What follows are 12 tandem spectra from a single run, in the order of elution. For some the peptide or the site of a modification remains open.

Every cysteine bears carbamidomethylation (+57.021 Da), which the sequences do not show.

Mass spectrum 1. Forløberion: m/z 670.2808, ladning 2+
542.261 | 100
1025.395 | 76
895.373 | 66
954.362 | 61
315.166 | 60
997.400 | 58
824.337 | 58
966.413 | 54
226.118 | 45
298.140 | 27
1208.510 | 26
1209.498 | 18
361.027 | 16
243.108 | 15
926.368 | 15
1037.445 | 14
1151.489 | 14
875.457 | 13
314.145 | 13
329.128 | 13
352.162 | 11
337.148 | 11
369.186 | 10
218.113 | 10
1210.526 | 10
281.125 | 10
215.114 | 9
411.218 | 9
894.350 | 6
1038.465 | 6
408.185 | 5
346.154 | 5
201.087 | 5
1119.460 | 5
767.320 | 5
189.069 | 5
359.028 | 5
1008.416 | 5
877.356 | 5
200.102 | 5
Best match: MGGGAAAGTEEAPQA, carrying a sodium ion in place of a proton (+21.982 Da) at an undetermined site, 0.90
Source protein: Large ribosomal subunit protein uL10 (rplJ, Q6MJ05)
Assigned peaks: b12 = 1025.395; y9 = 895.373; b11 = 954.362; y3 = 315.166; a12 = 997.400; y8 = 824.337; y10 = 966.413; internal PQ = 226.118; y3-17 = 298.140; y14 = 1208.510; internal GGGA = 243.108; a11 = 926.368; y11 = 1037.445; y13 = 1151.489; y2 = 218.113; y2-17 = 201.087; y7 = 767.320; b2 = 189.069; y9-18 = 877.356; y2-18 = 200.102

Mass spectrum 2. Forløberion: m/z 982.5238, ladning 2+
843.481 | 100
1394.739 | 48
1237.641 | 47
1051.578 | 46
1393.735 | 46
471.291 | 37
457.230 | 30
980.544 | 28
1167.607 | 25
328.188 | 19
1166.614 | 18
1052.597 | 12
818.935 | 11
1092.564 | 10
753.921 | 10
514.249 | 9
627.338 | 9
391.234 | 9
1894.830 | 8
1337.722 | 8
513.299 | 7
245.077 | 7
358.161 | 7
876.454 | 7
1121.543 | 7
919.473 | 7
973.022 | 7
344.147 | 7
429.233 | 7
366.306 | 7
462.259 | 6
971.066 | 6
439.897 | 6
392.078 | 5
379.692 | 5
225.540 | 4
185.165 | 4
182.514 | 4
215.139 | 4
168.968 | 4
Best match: IVDELGVADAHPAGARPFK via the M+1 peak, 0.99
Modifications: none
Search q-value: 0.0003
Assigned peaks: y8 = 843.481; y14 M+1 = 1394.739; y12 = 1237.641; y10 = 1051.578; y14 = 1393.735; b4 = 457.230; y9 = 980.544; b3 = 328.188; y11 = 1166.614; y15(2+) = 753.921; b6 = 627.338; y3 = 391.234; internal DE = 245.077; internal DEL = 358.161; p-18(2+) = 973.022; internal VDE = 344.147; a4 = 429.233; a2 = 185.165

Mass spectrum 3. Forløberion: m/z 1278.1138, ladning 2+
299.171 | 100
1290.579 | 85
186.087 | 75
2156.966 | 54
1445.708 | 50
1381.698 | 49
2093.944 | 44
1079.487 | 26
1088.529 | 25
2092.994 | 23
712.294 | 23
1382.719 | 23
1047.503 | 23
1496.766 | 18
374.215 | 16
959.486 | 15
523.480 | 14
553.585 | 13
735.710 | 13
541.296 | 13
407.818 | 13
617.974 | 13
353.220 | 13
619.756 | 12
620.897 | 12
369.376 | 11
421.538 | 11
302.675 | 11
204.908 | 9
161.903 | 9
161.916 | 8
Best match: ANLVPAGEDQNPM(+15.99)IEQTNEIAQR via the M+1 peak, 0.85
Modifications: oxidation on M13
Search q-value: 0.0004
Source protein: Tryptophan--tRNA ligase (B9G79_15805, A0A1Z3NBT5)
Assigned peaks: b3 = 299.171; b2 = 186.087; y19 = 2156.966; y12 = 1445.708; y12-64 = 1381.698; y9 = 1088.529; y19-64 = 2092.994; y3 = 374.215; y8 = 959.486

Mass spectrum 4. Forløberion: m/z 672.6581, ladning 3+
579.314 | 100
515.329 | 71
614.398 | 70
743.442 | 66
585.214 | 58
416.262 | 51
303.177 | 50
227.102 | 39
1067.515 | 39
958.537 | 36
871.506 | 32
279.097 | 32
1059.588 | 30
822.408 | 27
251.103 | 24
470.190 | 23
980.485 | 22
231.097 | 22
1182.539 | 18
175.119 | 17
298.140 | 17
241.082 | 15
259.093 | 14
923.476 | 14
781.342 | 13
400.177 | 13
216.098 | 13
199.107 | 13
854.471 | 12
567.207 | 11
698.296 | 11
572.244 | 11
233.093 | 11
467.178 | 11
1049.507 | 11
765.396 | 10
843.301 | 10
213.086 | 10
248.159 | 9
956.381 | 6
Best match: EEPEAGDDITSQEVVLGAR via the M+1 peak, 0.99
Modifications: none
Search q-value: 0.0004
Source protein: Porin (Bd0459, Q6MQK7)
Assigned peaks: y5 = 515.329; y6 = 614.398; y7 = 743.442; internal PEAGDD = 585.214; y4 = 416.262; y3 = 303.177; internal EP = 227.102; y9 = 958.537; y8 = 871.506; y10 = 1059.588; internal PEAGD = 470.190; a2 = 231.097; y1 = 175.119; internal PEA = 298.140; b2-18 = 241.082; b2 = 259.093; internal SQ = 216.098; internal EP-28 = 199.107; y8-17 = 854.471; b4-18 = 467.178; b8 = 843.301; b9 = 956.381

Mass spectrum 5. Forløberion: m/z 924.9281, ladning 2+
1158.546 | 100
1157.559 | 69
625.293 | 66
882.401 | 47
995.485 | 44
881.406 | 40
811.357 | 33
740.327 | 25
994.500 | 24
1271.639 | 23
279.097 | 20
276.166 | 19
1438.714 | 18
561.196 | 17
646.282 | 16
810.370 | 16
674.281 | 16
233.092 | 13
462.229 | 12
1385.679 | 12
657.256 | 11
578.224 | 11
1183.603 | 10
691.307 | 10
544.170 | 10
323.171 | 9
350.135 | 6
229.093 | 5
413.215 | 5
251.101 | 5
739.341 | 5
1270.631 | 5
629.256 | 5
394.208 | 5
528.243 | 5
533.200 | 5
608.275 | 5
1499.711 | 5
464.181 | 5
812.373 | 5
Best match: YDANNIYLAAN(+0.98)YGETR, 0.98
Modifications: deamidation on N11
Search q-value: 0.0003
Source protein: Outer membrane porin F (ompF, P02931)
Assigned peaks: y10 = 1158.546; y5 = 625.293; y8 = 882.401; y9 = 995.485; y7 = 811.357; y6 = 740.327; y11 = 1271.639; b2 = 279.097; y2 = 276.166; b5-17 = 561.196; b6-17 = 674.281; y4 = 462.229; y12 = 1385.679; b5 = 578.224; b6 = 691.307; b3 = 350.135; internal NN = 229.093; internal ANNI = 413.215; a2 = 251.101; y5-17 = 608.275; y13 = 1499.711; b4 = 464.181

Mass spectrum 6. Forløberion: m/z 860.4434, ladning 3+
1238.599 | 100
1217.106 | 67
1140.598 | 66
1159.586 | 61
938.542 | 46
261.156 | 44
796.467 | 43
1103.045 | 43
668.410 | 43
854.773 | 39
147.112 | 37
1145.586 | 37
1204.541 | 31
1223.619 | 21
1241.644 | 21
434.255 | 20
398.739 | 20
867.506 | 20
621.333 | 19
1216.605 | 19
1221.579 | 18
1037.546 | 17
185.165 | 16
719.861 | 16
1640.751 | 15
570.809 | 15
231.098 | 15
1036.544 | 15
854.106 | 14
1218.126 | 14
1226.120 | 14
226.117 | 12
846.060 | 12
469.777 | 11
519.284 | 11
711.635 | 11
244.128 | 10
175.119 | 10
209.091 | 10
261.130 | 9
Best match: LRELGVQAASDTVSDTEREFLNK via the M+1 peak, 0.99
Modifications: none
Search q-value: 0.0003
Assigned peaks: y10 = 1238.599; b22(2+) M+1 = 1217.106; b11 = 1140.598; b21(2+) = 1159.586; b9 = 938.542; y2 = 261.156; b7 = 796.467; b20(2+) = 1103.045; b6 = 668.410; y1 = 147.112; b12-18 = 1223.619; b12 = 1241.644; b8(2+) = 434.255; b7(2+) = 398.739; b8 = 867.506; b12(2+) = 621.333; b22(2+) = 1216.605; y10-17 = 1221.579; y8 M+1 = 1037.546; y12(2+) = 719.861; y14 = 1640.751; b11(2+) = 570.809; internal TE = 231.098; y8 = 1036.544; p-18(3+) = 854.106; b9(2+) = 469.777; y2-17 = 244.128

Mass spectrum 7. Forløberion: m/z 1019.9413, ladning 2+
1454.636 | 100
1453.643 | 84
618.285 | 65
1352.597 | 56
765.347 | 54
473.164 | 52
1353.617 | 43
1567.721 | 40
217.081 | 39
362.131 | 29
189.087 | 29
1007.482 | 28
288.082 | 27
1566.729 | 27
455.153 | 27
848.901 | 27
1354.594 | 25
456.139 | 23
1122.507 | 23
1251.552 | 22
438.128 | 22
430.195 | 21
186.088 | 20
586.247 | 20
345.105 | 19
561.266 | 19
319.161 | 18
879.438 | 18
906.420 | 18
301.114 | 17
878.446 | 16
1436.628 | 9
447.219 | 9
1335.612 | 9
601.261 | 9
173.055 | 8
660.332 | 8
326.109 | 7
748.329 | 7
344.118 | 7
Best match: N(+0.98)GDGQITTEDELFGNQGDK, 0.98
Modifications: deamidation on N1
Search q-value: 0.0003
Source protein: EF-hand domain-containing protein (B9G79_05675, A0A1Z3N6J7)
Assigned peaks: y13 M+1 = 1454.636; y13 = 1453.643; y6 = 618.285; y12 = 1352.597; y7 = 765.347; b5 = 473.164; y14 M+1 = 1567.721; y9 = 1007.482; b3 = 288.082; y14 = 1566.729; b5-18 = 455.153; b5-17 = 456.139; y10 = 1122.507; y11 = 1251.552; y4-17 = 430.195; internal GQ = 186.088; b6 = 586.247; b4 = 345.105; y5 = 561.266; y3 = 319.161; internal DGQ = 301.114; y8 = 878.446; y13-17 = 1436.628; y4 = 447.219; y6-17 = 601.261; b2 = 173.055; y7-17 = 748.329

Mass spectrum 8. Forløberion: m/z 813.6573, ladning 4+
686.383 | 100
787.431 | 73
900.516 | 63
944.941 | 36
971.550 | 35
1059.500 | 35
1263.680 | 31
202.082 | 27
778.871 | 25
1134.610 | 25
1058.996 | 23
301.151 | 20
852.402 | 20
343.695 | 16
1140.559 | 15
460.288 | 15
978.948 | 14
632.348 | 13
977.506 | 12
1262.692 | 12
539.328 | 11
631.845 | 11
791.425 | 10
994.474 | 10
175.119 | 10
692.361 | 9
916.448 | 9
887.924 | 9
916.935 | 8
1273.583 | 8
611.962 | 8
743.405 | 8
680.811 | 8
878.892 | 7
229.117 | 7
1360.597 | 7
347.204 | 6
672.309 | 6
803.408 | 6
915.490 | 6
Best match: SNVYGKN(+0.98)HDTGVSPVFAGGVEYAITPEIATR via the M+1 peak, 0.90
Modifications: deamidation on N7
Source protein: Outer membrane protein A (ompA, P0A911)
Assigned peaks: y6 = 686.383; y7 = 787.431; y8 = 900.516; b19(2+) = 944.941; y9 = 971.550; b21(2+) M+1 = 1059.500; b2 = 202.082; b15(2+) = 778.871; y10 = 1134.610; b21(2+) = 1058.996; b3 = 301.151; b16(2+) = 852.402; y6(2+) = 343.695; y4 = 460.288; b20(2+) = 994.474; y1 = 175.119; b17(2+) = 887.924; b12 = 1273.583; b13(2+) = 680.811; internal VE = 229.117; y3 = 347.204

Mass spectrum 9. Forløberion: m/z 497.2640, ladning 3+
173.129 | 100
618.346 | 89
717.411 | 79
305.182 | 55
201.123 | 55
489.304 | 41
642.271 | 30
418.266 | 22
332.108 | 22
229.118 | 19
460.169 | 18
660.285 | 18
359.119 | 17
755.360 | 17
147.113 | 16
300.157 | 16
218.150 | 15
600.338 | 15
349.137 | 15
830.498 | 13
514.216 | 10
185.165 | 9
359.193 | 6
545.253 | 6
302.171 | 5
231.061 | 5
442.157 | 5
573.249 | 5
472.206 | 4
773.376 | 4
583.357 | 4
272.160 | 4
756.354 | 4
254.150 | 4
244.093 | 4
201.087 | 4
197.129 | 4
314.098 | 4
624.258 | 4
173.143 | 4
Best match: SLTN(+0.98)DQIVEALSAK, 0.75; SLTNDQ(+0.98)IVEALSAK, 0.15
Source protein: Large ribosomal subunit protein bL12 (rplL, Q6MJ06)
Assigned peaks (best match): a2 = 173.129; y6 = 618.346; y7 = 717.411; y3 = 305.182; b2 = 201.123; y5 = 489.304; b6-18 = 642.271; y4 = 418.266; internal TN(+0.98)D = 332.108; internal VE = 229.118; internal TN(+0.98)DQ = 460.169; b6 = 660.285; internal N(+0.98)DQ = 359.119; b7-18 = 755.360; y1 = 147.113; internal VEA = 300.157; y2 = 218.150; y6-18 = 600.338; y8 = 830.498; b5-18 = 514.216; b3 = 302.171; internal N(+0.98)D = 231.061; internal N(+0.98)DQI = 472.206; internal ALS = 272.160; internal ALS-18 = 254.150; internal DQ = 244.093; internal EA = 201.087; internal TN(+0.98)D-18 = 314.098

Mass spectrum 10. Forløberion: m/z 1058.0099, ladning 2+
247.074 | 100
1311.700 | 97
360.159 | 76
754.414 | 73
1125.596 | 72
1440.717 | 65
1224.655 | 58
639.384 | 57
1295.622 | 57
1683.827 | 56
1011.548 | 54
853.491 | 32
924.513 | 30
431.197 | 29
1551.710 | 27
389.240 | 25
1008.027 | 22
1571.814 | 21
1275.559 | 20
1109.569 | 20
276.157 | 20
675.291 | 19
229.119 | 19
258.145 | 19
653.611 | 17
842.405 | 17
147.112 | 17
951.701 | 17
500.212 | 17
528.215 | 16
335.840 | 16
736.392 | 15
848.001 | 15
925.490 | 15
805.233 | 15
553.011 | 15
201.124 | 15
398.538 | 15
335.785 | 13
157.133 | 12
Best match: MDIANEESVNSAVDHILEK via the M+1 peak, 0.99
Modifications: none
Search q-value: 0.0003
Source protein: 3-oxoacyl-[acyl-carrier-protein] reductase (B9G79_09045, A0A1Z3N8A1)
Assigned peaks: b2 = 247.074; y12 = 1311.700; b3 = 360.159; y6 = 754.414; y10 = 1125.596; y13 = 1440.717; y11 = 1224.655; y5 = 639.384; y15 = 1683.827; y9 = 1011.548; y7 = 853.491; y8 = 924.513; b4 = 431.197; y3 = 389.240; y2 = 276.157; internal DI = 229.119; y2-18 = 258.145; y15(2+) = 842.405; y1 = 147.112; b5-17 = 528.215; y6-18 = 736.392; internal DI-28 = 201.124

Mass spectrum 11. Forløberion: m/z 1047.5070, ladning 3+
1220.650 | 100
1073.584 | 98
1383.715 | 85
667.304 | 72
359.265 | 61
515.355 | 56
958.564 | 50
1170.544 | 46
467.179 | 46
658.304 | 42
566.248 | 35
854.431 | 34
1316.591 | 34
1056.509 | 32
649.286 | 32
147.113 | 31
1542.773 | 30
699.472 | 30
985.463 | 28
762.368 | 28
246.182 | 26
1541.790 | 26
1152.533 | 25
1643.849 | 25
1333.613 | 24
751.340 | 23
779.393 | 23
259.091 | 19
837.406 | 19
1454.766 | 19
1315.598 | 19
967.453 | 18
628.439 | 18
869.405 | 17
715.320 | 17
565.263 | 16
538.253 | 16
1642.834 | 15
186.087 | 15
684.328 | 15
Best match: QPEEVTLGMANYYTSAYFDGSDALGVLVK via the M+2 peak, 0.99
Modifications: none
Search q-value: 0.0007
Source protein: Molybdopterin oxidoreductase (B9G79_10835, A0A1Z3N9A3)
Assigned peaks: y12 = 1220.650; y11 = 1073.584; y13 = 1383.715; y3 = 359.265; y5 = 515.355; y10 = 958.564; b11 = 1170.544; b4-17 = 467.179; b5-17 = 566.248; b8 = 854.431; b12-17 = 1316.591; b10 = 1056.509; y1 = 147.113; y7 = 699.472; b9 = 985.463; y2 = 246.182; y15 = 1541.790; b11-18 = 1152.533; y16 M+1 = 1643.849; b12 = 1333.613; b7-18 = 779.393; internal EE = 259.091; b8-17 = 837.406; y14 = 1454.766; b12-18 = 1315.598; b9-18 = 967.453; y6 = 628.439; b5-18 = 565.263; y16 = 1642.834; internal AN = 186.087; b6 = 684.328

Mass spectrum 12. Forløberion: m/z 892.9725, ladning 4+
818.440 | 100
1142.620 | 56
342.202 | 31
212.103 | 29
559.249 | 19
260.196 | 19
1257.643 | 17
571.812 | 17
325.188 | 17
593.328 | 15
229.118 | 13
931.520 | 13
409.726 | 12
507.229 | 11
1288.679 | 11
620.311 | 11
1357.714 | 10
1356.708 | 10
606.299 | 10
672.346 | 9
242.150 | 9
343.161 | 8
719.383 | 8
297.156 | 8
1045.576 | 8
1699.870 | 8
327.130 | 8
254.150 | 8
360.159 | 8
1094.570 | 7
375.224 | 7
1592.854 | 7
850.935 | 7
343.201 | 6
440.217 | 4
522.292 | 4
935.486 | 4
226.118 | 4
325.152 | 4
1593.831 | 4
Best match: LDIMFVDALNRPWQLGTLQVDPNLPQAFDLK via the M+1 peak, 0.98
Modifications: none
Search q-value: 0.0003
Source protein: Threonine--tRNA ligase (thrS, Q6MML0)
Assigned peaks: y7 = 818.440; y10 = 1142.620; b3 = 342.202; internal PN = 212.103; internal PQAFD = 559.249; y2 = 260.196; y11 = 1257.643; y10(2+) = 571.812; internal PNL = 325.188; y5 = 593.328; b2 = 229.118; y8 = 931.520; y7(2+) = 409.726; internal DIMF = 507.229; b11 = 1288.679; b5 = 620.311; y12 M+1 = 1357.714; y12 = 1356.708; internal QL = 242.150; internal QVD = 343.161; b6 = 719.383; internal PQA = 297.156; y9 = 1045.576; b14 = 1699.870; internal DPN = 327.130; internal DIM = 360.159; y3 = 375.224; internal QVDP = 440.217; y4 = 522.292; b16(2+) = 935.486; internal PQ = 226.118

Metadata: Sample details: organism: Bdellovibrio bacteriovorus; material: cells; extract: whole cell extract; method: Q Exactive, HCD, 120 min gradient. Peptides were generated by digestion with trypsin. The spectra were recorded with HCD fragmentation.